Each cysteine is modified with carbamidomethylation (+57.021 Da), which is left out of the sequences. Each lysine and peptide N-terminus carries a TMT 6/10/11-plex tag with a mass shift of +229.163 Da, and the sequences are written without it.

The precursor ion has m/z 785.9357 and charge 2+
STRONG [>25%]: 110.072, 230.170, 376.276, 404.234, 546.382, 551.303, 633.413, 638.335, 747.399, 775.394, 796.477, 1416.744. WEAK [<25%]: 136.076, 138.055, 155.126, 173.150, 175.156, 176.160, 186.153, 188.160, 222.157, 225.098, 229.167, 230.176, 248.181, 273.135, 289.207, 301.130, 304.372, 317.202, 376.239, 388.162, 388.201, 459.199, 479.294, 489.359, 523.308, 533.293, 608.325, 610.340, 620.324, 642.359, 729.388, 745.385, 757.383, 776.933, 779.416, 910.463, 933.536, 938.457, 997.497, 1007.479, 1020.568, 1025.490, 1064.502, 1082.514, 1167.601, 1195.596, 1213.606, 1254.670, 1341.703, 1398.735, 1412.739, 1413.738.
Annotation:
| m/z | ion |
|---|---|
| 110.072 | immonium H |
| 136.076 | immonium Y |
| 225.098 | int SH |
| 230.170 | cleaved tag |
| 273.135 | int HY-CO |
| 289.207 | a1 |
| 301.130 | int HY |
| 317.202 | b1 |
| 376.239 | a2 |
| 376.276 | y1 |
| 388.162 | int SHY |
| 388.201 | b5++ |
| 404.234 | b2 |
| 459.199 | int SFSH |
| 489.359 | y2 |
| 523.308 | a3 |
| 533.293 | b3-H2O |
| 546.382 | y3 |
| 551.303 | b3 |
| 610.340 | a4 |
| 620.324 | b4-H2O |
| 633.413 | y4 |
| 638.335 | b4 |
| 747.399 | a5 |
| 757.383 | b5-H2O |
| 775.394 | b5 |
| 776.933 | prec-H2O++ |
| 796.477 | y5 |
| 910.463 | a6 |
| 933.536 | y6 |
| 938.457 | b6 |
| 997.497 | a7 |
| 1007.479 | b7-H2O |
| 1020.568 | y7 |
| 1025.490 | b7 |
| 1064.502 | b8-H2O |
| 1082.514 | b8 |
| 1167.601 | a9 |
| 1195.596 | b9 |
| 1254.670 | y9 |
Suggested sequence: SSFSHYSGLK
How sure: 0.99
Other candidates: nothing close
Mods: only the fixed ones
Precursor error: +0.7 ppm
Explained intensity: 81%
Organism: Homo sapiens
Neutral mass: 1569.857 Da
Stretches of unproven order: none

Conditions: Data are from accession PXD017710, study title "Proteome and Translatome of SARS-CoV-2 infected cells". Source organism: Homo sapiens. Sample details: run type: fraction series; material: cells; fraction: 8. Peptides were generated by digestion with trypsin. Fragmentation was carried out by HCD, with Q Exactive HF as the instrument.